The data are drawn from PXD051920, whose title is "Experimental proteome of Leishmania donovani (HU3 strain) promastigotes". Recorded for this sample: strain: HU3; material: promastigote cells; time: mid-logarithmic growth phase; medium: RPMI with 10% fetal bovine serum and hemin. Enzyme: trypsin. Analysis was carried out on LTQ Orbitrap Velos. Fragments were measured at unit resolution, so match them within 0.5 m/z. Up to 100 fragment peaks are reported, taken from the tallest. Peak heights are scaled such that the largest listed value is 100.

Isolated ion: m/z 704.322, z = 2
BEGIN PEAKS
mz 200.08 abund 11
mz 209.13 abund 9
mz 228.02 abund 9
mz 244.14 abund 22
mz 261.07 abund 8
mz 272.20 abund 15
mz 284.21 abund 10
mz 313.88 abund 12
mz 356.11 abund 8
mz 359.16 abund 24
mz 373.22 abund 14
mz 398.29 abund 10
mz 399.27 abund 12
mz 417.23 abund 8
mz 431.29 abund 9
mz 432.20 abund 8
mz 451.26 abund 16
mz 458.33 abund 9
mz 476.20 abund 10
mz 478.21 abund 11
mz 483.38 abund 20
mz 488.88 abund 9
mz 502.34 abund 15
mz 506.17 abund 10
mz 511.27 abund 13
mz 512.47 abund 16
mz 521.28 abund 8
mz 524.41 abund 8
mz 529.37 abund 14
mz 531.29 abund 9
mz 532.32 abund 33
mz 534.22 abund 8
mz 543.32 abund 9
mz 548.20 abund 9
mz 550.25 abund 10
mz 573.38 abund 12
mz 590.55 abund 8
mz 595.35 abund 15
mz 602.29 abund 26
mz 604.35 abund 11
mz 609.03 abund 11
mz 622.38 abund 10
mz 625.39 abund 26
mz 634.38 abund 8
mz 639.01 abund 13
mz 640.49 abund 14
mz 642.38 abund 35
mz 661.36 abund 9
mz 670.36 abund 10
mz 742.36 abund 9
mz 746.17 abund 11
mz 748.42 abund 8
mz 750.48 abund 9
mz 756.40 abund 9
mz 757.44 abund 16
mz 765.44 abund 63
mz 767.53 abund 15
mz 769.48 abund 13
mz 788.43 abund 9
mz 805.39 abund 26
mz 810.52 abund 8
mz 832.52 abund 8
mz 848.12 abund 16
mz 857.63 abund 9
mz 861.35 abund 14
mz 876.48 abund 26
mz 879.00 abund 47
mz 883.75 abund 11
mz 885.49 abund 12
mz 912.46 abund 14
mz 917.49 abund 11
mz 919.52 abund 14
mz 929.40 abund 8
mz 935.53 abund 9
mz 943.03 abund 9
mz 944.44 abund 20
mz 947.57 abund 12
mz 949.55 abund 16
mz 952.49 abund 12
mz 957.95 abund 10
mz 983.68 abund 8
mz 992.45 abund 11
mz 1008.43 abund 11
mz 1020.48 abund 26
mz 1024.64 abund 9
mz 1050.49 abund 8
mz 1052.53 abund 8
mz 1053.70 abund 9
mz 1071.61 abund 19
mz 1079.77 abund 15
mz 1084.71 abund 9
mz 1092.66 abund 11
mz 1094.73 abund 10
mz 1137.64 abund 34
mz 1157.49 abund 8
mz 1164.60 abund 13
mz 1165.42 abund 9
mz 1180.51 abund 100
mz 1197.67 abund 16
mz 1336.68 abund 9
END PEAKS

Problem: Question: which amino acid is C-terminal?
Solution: K, that is, lysine.

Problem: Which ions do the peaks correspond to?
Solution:
ion	m/z
a(2)	200.08
b(2)	228.02
y(2)	244.14
y(3)	359.16
b(5)-H2O	634.38
y(6)	756.40
y(7)	919.52
y(8)	1020.48
b(9)	1164.60
b(9) 13C	1165.42
y(9)	1180.51

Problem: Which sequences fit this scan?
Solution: NIC[Carbamidomethyl]TYAYYDPK
Confidence: high

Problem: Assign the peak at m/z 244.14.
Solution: What appears at m/z 244.14 is y(2), namely the last 2 residues (PK), charge 1+.